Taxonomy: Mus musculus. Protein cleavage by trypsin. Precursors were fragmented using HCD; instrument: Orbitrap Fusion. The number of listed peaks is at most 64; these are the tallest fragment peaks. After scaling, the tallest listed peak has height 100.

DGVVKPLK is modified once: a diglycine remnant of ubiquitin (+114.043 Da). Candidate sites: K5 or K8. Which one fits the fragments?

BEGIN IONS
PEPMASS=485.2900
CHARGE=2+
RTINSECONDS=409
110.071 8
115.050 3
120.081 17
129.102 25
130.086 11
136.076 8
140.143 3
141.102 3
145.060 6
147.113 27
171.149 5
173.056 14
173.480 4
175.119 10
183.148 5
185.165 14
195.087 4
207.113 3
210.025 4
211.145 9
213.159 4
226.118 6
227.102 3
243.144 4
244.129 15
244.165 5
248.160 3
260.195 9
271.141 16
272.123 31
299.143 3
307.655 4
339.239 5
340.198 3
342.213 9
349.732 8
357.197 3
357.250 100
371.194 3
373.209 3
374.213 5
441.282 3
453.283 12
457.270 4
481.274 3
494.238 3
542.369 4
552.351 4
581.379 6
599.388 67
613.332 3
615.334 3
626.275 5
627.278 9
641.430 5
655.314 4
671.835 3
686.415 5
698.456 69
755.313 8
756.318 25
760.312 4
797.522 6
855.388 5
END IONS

The assignment to K5 agrees with y1 at 147.113, y2 at 260.195 and y3 at 357.250, while the assignment to K8 does not. K5 carries the modification: DGVVK[GG]PLK.

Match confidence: secure
Marked peaks: 129.102 is y1-H2O; 130.086 is y1-NH3; 145.060 is a2; 147.113 is y1; 173.056 is b2; 183.148 is int(PL-CO); 211.145 is int(PL); 244.129 is a3; 260.195 is y2; 272.123 is b3; 339.239 is y3-H2O; 340.198 is int(K[GG]P); 342.213 is int(VK[GG]); 349.732 is y5++; 357.250 is y3; 371.194 is b4; 441.282 is int(VVK[GG]); 453.283 is int(K[GG]PL); 552.351 is int(VK[GG]PL); 581.379 is y4-H2O; 599.388 is y4; 613.332 is b5; 698.456 is y5; 797.522 is y6